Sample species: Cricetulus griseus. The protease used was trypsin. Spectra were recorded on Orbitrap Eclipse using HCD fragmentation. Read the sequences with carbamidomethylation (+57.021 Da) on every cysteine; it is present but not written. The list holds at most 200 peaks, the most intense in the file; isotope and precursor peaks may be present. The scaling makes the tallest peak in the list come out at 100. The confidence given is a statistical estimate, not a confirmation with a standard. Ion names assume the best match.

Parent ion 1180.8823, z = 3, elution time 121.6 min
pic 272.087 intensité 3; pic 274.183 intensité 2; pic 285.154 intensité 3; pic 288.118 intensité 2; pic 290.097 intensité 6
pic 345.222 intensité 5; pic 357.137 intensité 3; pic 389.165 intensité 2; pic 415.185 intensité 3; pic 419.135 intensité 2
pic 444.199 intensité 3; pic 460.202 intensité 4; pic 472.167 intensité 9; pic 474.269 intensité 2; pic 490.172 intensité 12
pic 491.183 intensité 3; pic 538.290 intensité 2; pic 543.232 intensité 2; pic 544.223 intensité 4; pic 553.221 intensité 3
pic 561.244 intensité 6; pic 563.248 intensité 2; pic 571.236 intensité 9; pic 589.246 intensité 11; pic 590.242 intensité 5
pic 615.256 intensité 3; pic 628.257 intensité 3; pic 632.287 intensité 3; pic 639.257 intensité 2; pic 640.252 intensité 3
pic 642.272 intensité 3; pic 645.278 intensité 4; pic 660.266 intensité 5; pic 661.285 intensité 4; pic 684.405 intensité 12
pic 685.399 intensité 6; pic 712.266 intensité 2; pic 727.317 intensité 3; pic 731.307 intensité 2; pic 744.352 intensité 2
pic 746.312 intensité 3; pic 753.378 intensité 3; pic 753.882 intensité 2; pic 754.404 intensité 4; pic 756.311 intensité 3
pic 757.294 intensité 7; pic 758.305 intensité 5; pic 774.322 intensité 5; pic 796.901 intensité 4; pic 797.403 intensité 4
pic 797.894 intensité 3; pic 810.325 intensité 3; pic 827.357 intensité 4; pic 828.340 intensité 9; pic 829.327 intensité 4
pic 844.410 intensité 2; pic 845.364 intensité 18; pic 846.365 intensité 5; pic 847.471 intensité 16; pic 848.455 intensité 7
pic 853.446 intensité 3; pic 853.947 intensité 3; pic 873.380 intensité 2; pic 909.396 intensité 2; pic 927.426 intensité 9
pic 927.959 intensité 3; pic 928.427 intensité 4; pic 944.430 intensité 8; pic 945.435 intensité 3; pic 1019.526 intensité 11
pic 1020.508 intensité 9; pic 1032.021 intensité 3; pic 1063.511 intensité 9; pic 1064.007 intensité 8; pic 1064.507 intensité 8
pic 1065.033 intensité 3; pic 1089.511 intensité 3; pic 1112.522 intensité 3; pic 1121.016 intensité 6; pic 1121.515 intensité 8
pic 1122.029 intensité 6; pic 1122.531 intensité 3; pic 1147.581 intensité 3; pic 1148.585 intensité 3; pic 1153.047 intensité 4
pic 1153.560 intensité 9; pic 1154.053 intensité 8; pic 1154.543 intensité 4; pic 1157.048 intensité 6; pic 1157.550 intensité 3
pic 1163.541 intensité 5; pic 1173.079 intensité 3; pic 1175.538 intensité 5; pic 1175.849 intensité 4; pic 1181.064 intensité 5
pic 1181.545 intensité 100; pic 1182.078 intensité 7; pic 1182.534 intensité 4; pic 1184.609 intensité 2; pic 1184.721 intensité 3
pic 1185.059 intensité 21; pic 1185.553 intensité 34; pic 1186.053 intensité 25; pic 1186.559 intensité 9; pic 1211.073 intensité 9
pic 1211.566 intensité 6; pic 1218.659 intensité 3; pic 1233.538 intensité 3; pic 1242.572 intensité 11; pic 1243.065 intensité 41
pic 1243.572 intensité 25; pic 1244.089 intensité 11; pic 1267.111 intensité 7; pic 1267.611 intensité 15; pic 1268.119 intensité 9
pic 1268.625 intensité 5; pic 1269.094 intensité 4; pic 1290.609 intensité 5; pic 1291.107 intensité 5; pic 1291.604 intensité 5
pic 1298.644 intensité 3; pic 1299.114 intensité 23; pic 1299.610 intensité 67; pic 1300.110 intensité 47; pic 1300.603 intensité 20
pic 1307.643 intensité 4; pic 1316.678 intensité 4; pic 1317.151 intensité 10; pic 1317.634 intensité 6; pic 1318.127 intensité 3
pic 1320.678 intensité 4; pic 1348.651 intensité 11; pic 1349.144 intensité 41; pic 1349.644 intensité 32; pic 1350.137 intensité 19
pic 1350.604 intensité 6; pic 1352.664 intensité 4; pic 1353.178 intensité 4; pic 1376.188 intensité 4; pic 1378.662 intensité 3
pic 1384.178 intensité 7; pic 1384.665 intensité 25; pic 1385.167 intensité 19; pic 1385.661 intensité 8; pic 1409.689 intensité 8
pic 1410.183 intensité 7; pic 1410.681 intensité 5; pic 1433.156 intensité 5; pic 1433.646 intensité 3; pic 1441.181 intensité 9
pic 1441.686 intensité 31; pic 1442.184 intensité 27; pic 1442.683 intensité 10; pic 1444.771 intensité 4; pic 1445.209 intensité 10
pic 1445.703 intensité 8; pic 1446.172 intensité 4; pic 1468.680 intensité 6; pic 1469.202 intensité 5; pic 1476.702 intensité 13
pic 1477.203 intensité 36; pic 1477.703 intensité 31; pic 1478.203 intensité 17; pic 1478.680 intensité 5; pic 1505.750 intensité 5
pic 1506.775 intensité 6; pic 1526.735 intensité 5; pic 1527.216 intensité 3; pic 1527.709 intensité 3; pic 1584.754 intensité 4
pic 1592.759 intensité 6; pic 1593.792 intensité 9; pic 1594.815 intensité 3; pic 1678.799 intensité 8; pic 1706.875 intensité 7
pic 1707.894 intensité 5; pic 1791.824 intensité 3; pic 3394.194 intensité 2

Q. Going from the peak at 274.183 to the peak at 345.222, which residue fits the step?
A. It works out to 71.039, which fits alanine (A) (residue mass 71.037).

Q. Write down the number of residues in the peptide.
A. It contains 34 residues.

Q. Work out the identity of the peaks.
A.
y2 +VR	274.18
y3 +A	345.22
y4 +E	474.27
y6 +PL	684.41
y7 +Y	847.47
y9 +GD	1019.53
y11 +AK	1218.66
y14 +GET	1505.75
y14 2+	753.38
y15 +S	1592.76
y15 2+	796.90
y16 2+ +L	853.45
y19 2+ +CIM[+15.9949]	1063.51
y20 2+ +D	1121.02
y22 2+ +GA	1185.06
y23 2+ +D	1242.57
y24 2+ +L	1299.11
y25 2+ +V	1348.65
y26 2+ +A	1384.18
y27 2+ +N	1441.18
y28 2+ +A	1476.70
b3 +AES	288.12
b5 +SD	490.17
b6 +V	589.25
b8 +AN	774.32
b9 +A	845.36
b10 +V	944.43
y20-NH3 2+	1112.52
y24-CH4SO 2+	1267.11
y24-NH3 2+	1290.61
b4-H2O	357.14
b5-H2O	472.17
b6-H2O	571.24
b7-H2O	642.27
b8-H2O	756.31
b8-NH3	757.29
b9-H2O	827.36
b9-NH3	828.34
int SSD-H2O	272.09
int VAN	285.15
int SSD	290.10
int SSDV	389.17
y14 2+ M+1	753.88
y15 2+ M+1	797.40
b9 M+1	846.37
y16 2+ M+1	853.95
b10 M+1	945.44
y19 2+ M+1	1064.01
y19 2+ M+2	1064.51
y20 2+ M+1	1121.52
y22 2+ M+1	1185.55
y22 2+ M+2	1186.05
y22 2+ M+3	1186.56
y24-CH4SO 2+ M+1	1267.61
y24-CH4SO 2+ M+2	1268.12
y24-CH4SO 2+ M+3	1268.63
y24-NH3 2+ M+1	1291.11
y24-NH3 2+ M+2	1291.60
y24 2+ M+1	1299.61
y24 2+ M+2	1300.11
y24 2+ M+3	1300.60
y28 2+ M+1	1477.20
y28 2+ M+2	1477.70
y28 2+ M+3	1478.20

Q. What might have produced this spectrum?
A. AESSDVANAVLDGADCIM[+15.9949]LSGETAKGDYPLEAVR (0.99)

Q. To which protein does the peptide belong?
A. Pyruvate kinase (H671_4g13041, A0A098KXC0), residues 476 to 509; number of other genes with the same peptide: 2.

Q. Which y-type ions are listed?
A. y2, y3, y4, y6, y7, y9, y11, y14, y15, y16, y19, y20, y22, y23, y24, y25, y26, y27 and y28.

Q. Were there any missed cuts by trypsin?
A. 1 in total, after K25.

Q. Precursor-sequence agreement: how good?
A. Theory gives m/z 1180.8871; the error is then -4.1 ppm.